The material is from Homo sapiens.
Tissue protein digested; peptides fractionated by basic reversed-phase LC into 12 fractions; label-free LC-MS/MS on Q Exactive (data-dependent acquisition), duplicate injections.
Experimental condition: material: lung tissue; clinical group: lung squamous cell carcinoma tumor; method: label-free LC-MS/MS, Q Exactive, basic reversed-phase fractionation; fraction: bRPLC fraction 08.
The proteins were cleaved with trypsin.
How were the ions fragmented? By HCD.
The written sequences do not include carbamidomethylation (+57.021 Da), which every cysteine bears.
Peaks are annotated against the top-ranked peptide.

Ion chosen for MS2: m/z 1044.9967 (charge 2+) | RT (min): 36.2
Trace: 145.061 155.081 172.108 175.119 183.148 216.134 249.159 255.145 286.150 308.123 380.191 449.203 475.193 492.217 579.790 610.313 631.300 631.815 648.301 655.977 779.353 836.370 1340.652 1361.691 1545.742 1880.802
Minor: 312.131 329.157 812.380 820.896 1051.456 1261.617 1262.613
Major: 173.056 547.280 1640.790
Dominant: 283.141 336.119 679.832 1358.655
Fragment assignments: 175.119 (y1 +R); 547.280 (y5); 836.370 (y8 +SSD); 1051.456 (y10 +SQ); 1261.617 (y12 +PL); 631.300 (y12^2); 1358.655 (y13 +P); 679.832 (y13^2); 1640.790 (y16 +PGQ); 820.896 (y16^2); 173.056 (b1 +(carb)-E); 336.119 (b2 +Y); 449.203 (b3 +I); 1340.652 (b12); 812.380 (y16-NH3^2); 145.061 (a1); 308.123 (a2); 155.081 (int PG); 283.141 (int PGQ); 380.191 (int PGQP); 1262.613 (y12 13C)
First choice: (carb)-EYIPGQPPLSQSSDSSPTR
Estimated probability: 99%
PTMs: carbamylation on the N-terminus
Elemental formula: C88H137N25O34
Monoisotopic mass: 2087.9760 Da
Intensity explained: 84%
Cleavages seen: 10 of 18
Protein: Bifunctional glutamate/proline--tRNA ligase (EPRS1, P07814)
Species: Homo sapiens
Residues whose order the peaks leave open: P4-Q6, P8-L9, S10-Q11, S13-D14, S15-T18